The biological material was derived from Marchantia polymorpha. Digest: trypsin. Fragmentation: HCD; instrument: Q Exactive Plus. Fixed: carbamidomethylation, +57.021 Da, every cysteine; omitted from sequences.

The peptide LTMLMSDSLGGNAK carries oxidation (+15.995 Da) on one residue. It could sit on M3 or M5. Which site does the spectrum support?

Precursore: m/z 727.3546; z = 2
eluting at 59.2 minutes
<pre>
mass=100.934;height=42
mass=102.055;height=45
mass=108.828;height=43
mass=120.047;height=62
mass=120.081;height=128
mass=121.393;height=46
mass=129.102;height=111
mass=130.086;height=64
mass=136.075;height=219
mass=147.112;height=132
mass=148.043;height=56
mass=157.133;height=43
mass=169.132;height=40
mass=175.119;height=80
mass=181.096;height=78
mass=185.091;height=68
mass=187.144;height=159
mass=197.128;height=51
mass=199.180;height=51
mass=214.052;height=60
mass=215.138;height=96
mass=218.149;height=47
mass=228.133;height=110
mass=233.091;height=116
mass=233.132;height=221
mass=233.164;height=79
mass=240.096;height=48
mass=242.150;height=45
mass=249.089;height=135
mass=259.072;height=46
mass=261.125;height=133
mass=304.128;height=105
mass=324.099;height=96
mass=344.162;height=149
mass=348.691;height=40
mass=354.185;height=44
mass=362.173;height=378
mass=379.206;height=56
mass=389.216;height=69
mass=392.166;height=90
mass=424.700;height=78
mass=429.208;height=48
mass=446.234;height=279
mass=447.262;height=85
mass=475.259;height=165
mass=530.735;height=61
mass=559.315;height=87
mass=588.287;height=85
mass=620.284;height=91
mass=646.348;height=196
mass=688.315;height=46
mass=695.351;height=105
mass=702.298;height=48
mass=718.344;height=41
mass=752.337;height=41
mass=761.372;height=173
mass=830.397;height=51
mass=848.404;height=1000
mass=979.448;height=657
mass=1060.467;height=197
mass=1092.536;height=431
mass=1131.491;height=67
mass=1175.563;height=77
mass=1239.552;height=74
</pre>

LTM(ox)LMSDSLGGNAK, with M3 as the site. ion(s): b3 at 362.173, y10 at 979.448 and y11 at 1092.536 | fits: M3 | does not fit: M5.

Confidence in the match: firm, 99%
Peak annotations: y1-H2O 129.102, y1-NH3 130.086, y1 147.112, a2 187.144, b2-H2O 197.128, b2 215.138, y2 218.149, internal LGG 228.133, internal M(ox)L-CO 233.132, internal TM(ox) 249.089, internal M(ox)L 261.125, b3-H2O 344.162, b3 362.173, y4 389.216, internal M(ox)LM 392.166, y5-NH3 429.208, y5 446.234, a4 447.262, b4 475.259, y6 559.315, b5-H2O 588.287, y12++ 620.284, y7 646.348, parent-CH4SO++ 695.351, parent-H2O++ 718.344, y8 761.372, y9-H2O 830.397, y9 848.404, y10 979.448, y11 1092.536, y12-CH4SO 1175.563, y12 1239.552